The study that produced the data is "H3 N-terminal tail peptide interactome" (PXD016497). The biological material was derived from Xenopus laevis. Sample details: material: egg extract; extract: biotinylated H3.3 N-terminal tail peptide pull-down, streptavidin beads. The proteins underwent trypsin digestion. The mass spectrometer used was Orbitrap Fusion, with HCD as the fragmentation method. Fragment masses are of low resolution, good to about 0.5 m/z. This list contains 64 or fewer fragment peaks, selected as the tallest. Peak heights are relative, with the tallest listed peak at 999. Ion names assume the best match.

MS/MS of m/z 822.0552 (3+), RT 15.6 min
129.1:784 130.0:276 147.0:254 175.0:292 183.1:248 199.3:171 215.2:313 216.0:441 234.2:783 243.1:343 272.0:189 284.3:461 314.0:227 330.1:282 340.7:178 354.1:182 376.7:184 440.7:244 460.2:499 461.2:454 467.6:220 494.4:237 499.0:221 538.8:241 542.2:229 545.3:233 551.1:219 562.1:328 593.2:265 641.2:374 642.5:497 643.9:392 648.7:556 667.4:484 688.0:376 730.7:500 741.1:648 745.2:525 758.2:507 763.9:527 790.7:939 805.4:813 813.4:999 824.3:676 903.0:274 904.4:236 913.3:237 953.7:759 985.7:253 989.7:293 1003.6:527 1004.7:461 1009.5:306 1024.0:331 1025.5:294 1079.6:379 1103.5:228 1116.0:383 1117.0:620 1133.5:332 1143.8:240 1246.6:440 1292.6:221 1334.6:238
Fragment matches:
ion	m/z
y1	147.0
y2	234.2
y4	460.2
y7	745.2
y12++	667.4
y15+++	551.1
b2	243.1
b3	330.1
b8	913.3
b11	1246.6
b16+++	593.2
b17++	953.7
b20++	1116.0
y1-H2O	129.1
y5-NH3	542.2
a2	215.2
y10++ or y15-H2O+++	545.3
a10 or y20-NH3++	1103.5
Peptide matches:
1. LESVNRDVSMDESEKGEVPESK 0.99
Formula: C100H166N28O42S | Theoretical neutral mass: 2463.1435 Da | Explained intensity: 29% | Residues whose order the peaks leave open: L1-E2, V4-D7, S9-M10, E12-K15, P19-E20